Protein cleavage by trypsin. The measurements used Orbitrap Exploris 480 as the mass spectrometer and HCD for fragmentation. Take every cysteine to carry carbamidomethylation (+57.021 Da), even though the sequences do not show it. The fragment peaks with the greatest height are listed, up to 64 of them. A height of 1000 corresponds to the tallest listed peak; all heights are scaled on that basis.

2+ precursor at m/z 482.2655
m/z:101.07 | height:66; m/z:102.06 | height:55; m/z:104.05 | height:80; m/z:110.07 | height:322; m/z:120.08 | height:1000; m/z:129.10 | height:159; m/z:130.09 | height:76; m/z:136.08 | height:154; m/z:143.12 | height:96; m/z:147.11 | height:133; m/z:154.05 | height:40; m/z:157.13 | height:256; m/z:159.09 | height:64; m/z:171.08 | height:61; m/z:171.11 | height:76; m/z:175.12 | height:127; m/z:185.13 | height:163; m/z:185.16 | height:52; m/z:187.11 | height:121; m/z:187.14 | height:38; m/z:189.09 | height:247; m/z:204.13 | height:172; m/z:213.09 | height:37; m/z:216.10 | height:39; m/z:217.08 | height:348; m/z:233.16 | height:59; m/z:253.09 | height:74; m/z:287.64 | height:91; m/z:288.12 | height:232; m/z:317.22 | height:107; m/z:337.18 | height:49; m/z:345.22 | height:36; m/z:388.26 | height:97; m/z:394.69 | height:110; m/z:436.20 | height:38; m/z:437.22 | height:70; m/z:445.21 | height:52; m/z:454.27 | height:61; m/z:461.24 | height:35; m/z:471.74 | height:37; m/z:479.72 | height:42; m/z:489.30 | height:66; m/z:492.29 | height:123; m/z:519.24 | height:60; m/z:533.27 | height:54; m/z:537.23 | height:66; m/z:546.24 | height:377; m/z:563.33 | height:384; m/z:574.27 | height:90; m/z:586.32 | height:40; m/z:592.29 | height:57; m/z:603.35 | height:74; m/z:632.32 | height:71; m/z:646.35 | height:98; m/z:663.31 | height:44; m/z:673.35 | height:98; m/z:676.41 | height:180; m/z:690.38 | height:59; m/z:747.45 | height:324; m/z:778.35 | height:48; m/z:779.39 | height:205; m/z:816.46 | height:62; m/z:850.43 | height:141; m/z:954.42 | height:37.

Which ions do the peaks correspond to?
- 175.12: y1 +R
- 345.22: y3 +AV
- 492.29: y4 +F
- 563.33: y5 +A
- 676.41: y6 +I
- 747.45: y7 +A
- 217.08: b2 +SE
- 288.12: b3 +A
- 189.09: a2
- 102.06: Imm-E
- 120.08: Imm-F

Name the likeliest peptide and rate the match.
SEAIAFAVR (prob. 0.99)
Another precursor seems to contribute: HDLAHVDTSDFSNTALGK, 4+, precursor 482.73. Ions: y1 147.11, y2 204.13, b2 253.09, y3 317.22, y4 388.26, b4 437.22, y5 489.30, b5 574.27, y6 603.35, y7 690.38